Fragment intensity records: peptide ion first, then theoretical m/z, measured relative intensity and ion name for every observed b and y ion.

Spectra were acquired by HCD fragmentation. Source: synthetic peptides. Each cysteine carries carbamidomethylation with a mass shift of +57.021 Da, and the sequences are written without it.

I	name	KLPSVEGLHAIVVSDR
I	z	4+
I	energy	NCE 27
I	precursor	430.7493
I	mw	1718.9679
n | m/z | relative abundance | Ion
:--- | :--- | :--- | :---
1 | 175.119 | 211 | y1
2 | 189.093 | 29 | y3++
3 | 238.627 | 74 | y4++
4 | 242.186 | 103 | b2
5 | 290.146 | 67 | y2
6 | 327.695 | 22 | b6++
7 | 339.239 | 17 | b3
8 | 377.178 | 999 | y3
9 | 380.222 | 23 | y7++
10 | 399.219 | 6 | y11+++
11 | 426.271 | 383 | b4
12 | 432.242 | 9 | y12+++
13 | 448.751 | 253 | y8++
14 | 476.246 | 533 | y4
15 | 481.277 | 163 | b9++
16 | 493.604 | 30 | y14+++
17 | 505.293 | 38 | y9++
18 | 516.795 | 599 | b10++
19 | 525.340 | 168 | b5
20 | 531.298 | 6 | y15+++
21 | 533.804 | 421 | y10++
22 | 573.338 | 496 | b11++
23 | 575.315 | 192 | y5
24 | 598.325 | 596 | y11++
25 | 622.872 | 289 | b12++
26 | 647.859 | 30 | y12++
27 | 672.406 | 7 | b13++
28 | 688.399 | 128 | y6
29 | 691.375 | 8 | y13++
30 | 759.436 | 167 | y7
31 | 824.488 | 12 | b8
32 | 896.495 | 20 | y8
33 | 961.547 | 7 | b9
34 | 1032.584 | 6 | b10

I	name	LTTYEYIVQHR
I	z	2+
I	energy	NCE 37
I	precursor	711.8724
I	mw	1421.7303
n | m/z | relative abundance | Ion
:--- | :--- | :--- | :---
1 | 175.119 | 454 | y1
2 | 215.139 | 148 | b2
3 | 312.178 | 185 | y2
4 | 440.236 | 304 | y3
5 | 539.305 | 500 | y4
6 | 652.389 | 539 | y5
7 | 815.452 | 999 | y6
8 | 944.495 | 776 | y7
9 | 1107.558 | 461 | y8
10 | 1208.606 | 375 | y9
11 | 1309.654 | 45 | y10

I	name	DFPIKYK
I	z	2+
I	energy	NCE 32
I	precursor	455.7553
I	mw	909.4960
n | m/z | relative abundance | Ion
:--- | :--- | :--- | :---
1 | 147.113 | 100 | y1
2 | 263.103 | 110 | b2
3 | 310.176 | 212 | y2
4 | 324.708 | 686 | y5++
5 | 360.155 | 18 | b3
6 | 398.242 | 61 | y6++
7 | 438.271 | 303 | y3
8 | 551.355 | 208 | y4
9 | 648.408 | 999 | y5
10 | 764.398 | 4 | b6

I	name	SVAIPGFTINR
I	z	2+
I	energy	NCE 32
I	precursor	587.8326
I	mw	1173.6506
n | m/z | relative abundance | Ion
:--- | :--- | :--- | :---
1 | 175.119 | 24 | y1
2 | 187.108 | 289 | b2
3 | 258.145 | 655 | b3
4 | 289.162 | 7 | y2
5 | 325.685 | 1 | y5++
6 | 371.229 | 31 | b4
7 | 402.246 | 12 | y3
8 | 402.722 | 165 | y7++
9 | 459.264 | 11 | y8++
10 | 468.282 | 1 | b5
11 | 503.294 | 23 | y4
12 | 650.362 | 24 | y5
13 | 707.383 | 63 | y6
14 | 804.436 | 999 | y7
15 | 917.520 | 25 | y8
16 | 988.557 | 77 | y9

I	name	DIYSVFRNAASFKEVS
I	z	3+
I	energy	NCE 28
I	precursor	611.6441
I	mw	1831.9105
n | m/z | relative abundance | Ion
:--- | :--- | :--- | :---
1 | 106.050 | 63 | y1
2 | 205.118 | 17 | y2
3 | 229.118 | 361 | b2
4 | 334.161 | 8 | y3
5 | 348.682 | 10 | y6++
6 | 384.200 | 9 | y7++
7 | 392.182 | 70 | b3
8 | 419.719 | 17 | y8++
9 | 441.229 | 16 | b7++
10 | 462.256 | 43 | y4
11 | 479.214 | 33 | b4
12 | 498.251 | 22 | b8++
13 | 533.769 | 42 | b9++
14 | 554.791 | 51 | y10++
15 | 569.288 | 5 | b10++
16 | 578.282 | 7 | b5
17 | 609.324 | 38 | y5
18 | 628.325 | 230 | y11++
19 | 677.859 | 190 | y12++
20 | 696.356 | 115 | y6
21 | 721.375 | 498 | y13++
22 | 750.386 | 218 | b13++
23 | 767.393 | 64 | y7
24 | 802.907 | 999 | y14++
25 | 814.907 | 47 | b14++
26 | 838.430 | 29 | y8
27 | 864.441 | 35 | b15++
28 | 881.452 | 10 | b7
29 | 952.473 | 14 | y9
30 | 995.495 | 15 | b8
31 | 1066.532 | 11 | b9
32 | 1108.575 | 6 | y10
33 | 1137.569 | 5 | b10

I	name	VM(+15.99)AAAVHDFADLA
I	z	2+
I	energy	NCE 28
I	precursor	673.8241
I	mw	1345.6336
n | m/z | relative abundance | Ion
:--- | :--- | :--- | :---
1 | 203.139 | 195 | y2
2 | 247.111 | 336 | b2
3 | 318.148 | 157 | b3
4 | 389.185 | 72 | b4
5 | 406.192 | 39 | b8++
6 | 460.222 | 42 | b5
7 | 479.726 | 64 | b9++
8 | 479.735 | 64 | y9++
9 | 515.245 | 64 | b10++
10 | 515.254 | 64 | y10++
11 | 536.271 | 4 | y5
12 | 572.758 | 999 | b11++
13 | 624.290 | 9 | y12++
14 | 629.300 | 63 | b12++
15 | 696.350 | 34 | b7
16 | 788.357 | 49 | y7
17 | 811.377 | 24 | b8
18 | 887.426 | 30 | y8
19 | 958.445 | 93 | b9
20 | 958.463 | 93 | y9
21 | 1029.482 | 130 | b10
22 | 1029.500 | 130 | y10
23 | 1100.537 | 251 | y11
24 | 1144.509 | 372 | b11
25 | 1247.573 | 21 | y12
26 | 1257.593 | 9 | b12

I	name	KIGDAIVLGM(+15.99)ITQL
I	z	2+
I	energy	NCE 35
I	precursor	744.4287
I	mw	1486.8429
n | m/z | relative abundance | Ion
:--- | :--- | :--- | :---
1 | 132.102 | 341 | y1
2 | 242.186 | 122 | b2
3 | 260.160 | 664 | y2
4 | 299.208 | 119 | b3
5 | 361.208 | 425 | y3
6 | 414.235 | 291 | b4
7 | 434.269 | 227 | b9++
8 | 485.272 | 375 | b5
9 | 507.786 | 227 | b10++
10 | 598.356 | 769 | b6
11 | 614.852 | 283 | b12++
12 | 697.424 | 937 | b7
13 | 791.433 | 89 | y7
14 | 810.508 | 772 | b8
15 | 867.530 | 938 | b9
16 | 1014.565 | 999 | b10
17 | 1127.649 | 316 | b11
18 | 1228.697 | 142 | b12